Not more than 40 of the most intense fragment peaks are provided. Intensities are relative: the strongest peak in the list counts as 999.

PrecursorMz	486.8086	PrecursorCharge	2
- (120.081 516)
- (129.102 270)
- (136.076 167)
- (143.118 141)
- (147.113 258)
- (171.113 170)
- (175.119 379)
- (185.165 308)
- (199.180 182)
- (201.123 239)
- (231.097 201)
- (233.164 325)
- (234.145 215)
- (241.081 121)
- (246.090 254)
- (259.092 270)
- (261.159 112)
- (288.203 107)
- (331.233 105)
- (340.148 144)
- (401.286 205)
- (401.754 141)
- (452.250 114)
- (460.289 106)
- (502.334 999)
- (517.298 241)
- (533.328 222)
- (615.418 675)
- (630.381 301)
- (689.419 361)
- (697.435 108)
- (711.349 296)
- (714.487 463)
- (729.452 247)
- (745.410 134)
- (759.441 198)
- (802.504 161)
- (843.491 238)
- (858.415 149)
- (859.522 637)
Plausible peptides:
* LGLK[+27.9949]SLVSK (favoured, 75%)
* LGIK[+27.9949]SLVSK (outside chance, 15%)
I/L variants: identical fragment masses.
Precursor neutral mass: 971.603 Da
Identified fragments (top candidate):
| m/z | ion |
|---|---|
| 129.102 | y1-H2O |
| 143.118 | a2 |
| 147.113 | y1 |
| 171.113 | b2 |
| 234.145 | y2 |
| 401.754 | y7(2+) |
| 533.328 | y5 |
| 689.419 | y6 |
| 802.504 | y7 |
| 859.522 | y8 |

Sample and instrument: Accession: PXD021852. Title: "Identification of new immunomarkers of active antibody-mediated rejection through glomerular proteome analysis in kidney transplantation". Taxonomy: Homo sapiens. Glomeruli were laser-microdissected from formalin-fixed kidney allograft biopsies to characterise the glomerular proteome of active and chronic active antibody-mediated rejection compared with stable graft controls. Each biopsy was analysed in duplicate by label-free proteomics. Conditions of this sample: material: laser-microdissected glomeruli from FFPE kidney allograft biopsy. Cleavage enzyme: trypsin. Instrument = Orbitrap Fusion Lumos.